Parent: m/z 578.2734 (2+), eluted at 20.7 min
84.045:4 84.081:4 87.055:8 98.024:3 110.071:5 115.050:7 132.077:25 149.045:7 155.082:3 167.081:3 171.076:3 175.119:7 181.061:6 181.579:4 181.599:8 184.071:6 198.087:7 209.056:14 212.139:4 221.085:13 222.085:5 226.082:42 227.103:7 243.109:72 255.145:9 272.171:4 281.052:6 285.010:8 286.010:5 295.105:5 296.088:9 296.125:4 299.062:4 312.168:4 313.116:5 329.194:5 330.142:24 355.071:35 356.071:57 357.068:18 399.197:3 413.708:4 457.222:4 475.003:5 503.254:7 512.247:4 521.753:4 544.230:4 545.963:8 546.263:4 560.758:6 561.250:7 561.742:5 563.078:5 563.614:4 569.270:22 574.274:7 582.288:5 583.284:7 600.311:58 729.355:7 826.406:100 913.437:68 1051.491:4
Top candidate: NQSPEPSSGPR
Posterior probability: 0.99
Lower-ranked matches: -
Mods: none; Molecular formula: C46H74N16O19; Precursor error: +0.5 ppm; Share of listed intensity explained: 58%; Backbone bonds with an ion: 8 of 10; Source protein: Raftlin (RFTN1, Q14699)
Peaks accounted for:
84.045 4 E-18 immonium
84.081 4 unknown
87.055 8 a1
98.024 3 unknown
110.071 5 unknown
115.050 7 unknown
132.077 25 unknown
149.045 7 unknown
155.082 3 int. GP
167.081 3 unknown
171.076 3 unknown
175.119 7 y1
181.061 6 unknown
181.579 4 unknown
181.599 8 unknown
184.071 6 unknown
198.087 7 unknown
209.056 14 unknown
212.139 4 unknown
221.085 13 unknown
222.085 5 unknown
226.082 42 b2-17
227.103 7 int. PE
243.109 72 b2
255.145 9 y2-17
272.171 4 y2
281.052 6 unknown
285.010 8 unknown
286.010 5 unknown
295.105 5 unknown
296.088 9 unknown
296.125 4 unknown
299.062 4 unknown
312.168 4 y3-17
313.116 5 b3-17
329.194 5 y3
330.142 24 b3
355.071 35 unknown
356.071 57 unknown
357.068 18 unknown
399.197 3 y4-17
413.708 4 y8(2+)
457.222 4 y9(2+)
475.003 5 unknown
503.254 7 y5
512.247 4 y10-18(2+)
521.753 4 unknown
544.230 4 unknown
545.963 8 unknown
546.263 4 unknown
560.758 6 unknown
561.250 7 unknown
561.742 5 unknown
563.078 5 unknown
563.614 4 unknown
569.270 22 p-18(2+)
574.274 7 unknown
582.288 5 unknown
583.284 7 y6-17
600.311 58 y6
729.355 7 y7
826.406 100 y8
913.437 68 y9
1051.491 4 unknown

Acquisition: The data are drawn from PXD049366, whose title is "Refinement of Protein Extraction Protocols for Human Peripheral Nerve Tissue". The origin of the sample is Homo sapiens. The sample: material: sural nerve tissue, fresh frozen; extract: RIPA buffer then 8 M urea, Bullet Blender; dose: 10000 µg tissue. Digestion: trypsin. These are HCD spectra acquired on Orbitrap Eclipse.